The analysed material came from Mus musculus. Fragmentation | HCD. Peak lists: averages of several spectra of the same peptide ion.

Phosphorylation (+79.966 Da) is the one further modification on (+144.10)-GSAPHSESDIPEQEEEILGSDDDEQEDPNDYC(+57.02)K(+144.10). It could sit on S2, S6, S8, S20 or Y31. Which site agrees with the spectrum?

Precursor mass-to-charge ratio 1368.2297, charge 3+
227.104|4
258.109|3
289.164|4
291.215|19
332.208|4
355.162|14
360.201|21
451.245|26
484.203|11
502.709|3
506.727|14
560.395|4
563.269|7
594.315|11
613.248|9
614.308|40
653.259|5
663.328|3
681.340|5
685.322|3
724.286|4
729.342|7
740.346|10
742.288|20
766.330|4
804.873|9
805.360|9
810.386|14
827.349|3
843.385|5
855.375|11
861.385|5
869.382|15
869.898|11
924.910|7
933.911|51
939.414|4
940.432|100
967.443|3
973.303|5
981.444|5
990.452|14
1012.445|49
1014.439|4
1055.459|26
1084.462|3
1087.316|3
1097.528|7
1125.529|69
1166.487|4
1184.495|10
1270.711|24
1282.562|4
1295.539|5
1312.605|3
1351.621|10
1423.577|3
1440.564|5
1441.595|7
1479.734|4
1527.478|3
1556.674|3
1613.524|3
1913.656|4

Modification at S20 explains y3 at 614.308, y6 at 940.432 and y7 at 1055.459; modification at Y31 does not. Evidence: b16^2 at 933.911, b9 at 1012.445 and b10 at 1125.529. Fits S20. Does not fit S8. Checked against b16^2 at 933.911, b9 at 1012.445 and b10 at 1125.529: S20 fits, no fit for S6. S20 is the site: (+144.10)-GSAPHSESDIPEQEEEILGS(+79.97)DDDEQEDPNDYC(+57.02)K(+144.10).

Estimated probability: 99%
Fragment assignments: 940.432 y6, 1125.529 b10, 933.911 b16^2, 1012.445 b9, 614.308 y3, 1055.459 y7, 451.245 y2, 360.201 b3, 742.288 PEQEEE internal, 291.215 y1, 869.382 b15^2, 810.386 b7, 355.162 PEQ internal, 990.452 b17^2, 506.727 b9^2, 594.315 b5, 484.203 PEQE internal, 869.898 b15^2 13C, 1351.621 b12, 740.346 b13^2, 1184.495 y8, 613.248 PEQEE internal, 804.873 b14^2, 924.910 b16-H2O^2, 729.342 y4, 1097.528 a10, 1441.595 y10, 563.269 b10^2, 843.385 y5, 981.444 b17-H2O^2, 1295.539 y9-NH3, 681.340 b6, 653.259 PHSESD internal, 227.104 PE internal, 289.164 b2, 1282.562 b23-H3PO4^2, 1166.487 y8-H2O, 332.208 a3, 663.328 b6-H2O, 1423.577 y10-H2O, 258.109 EQ internal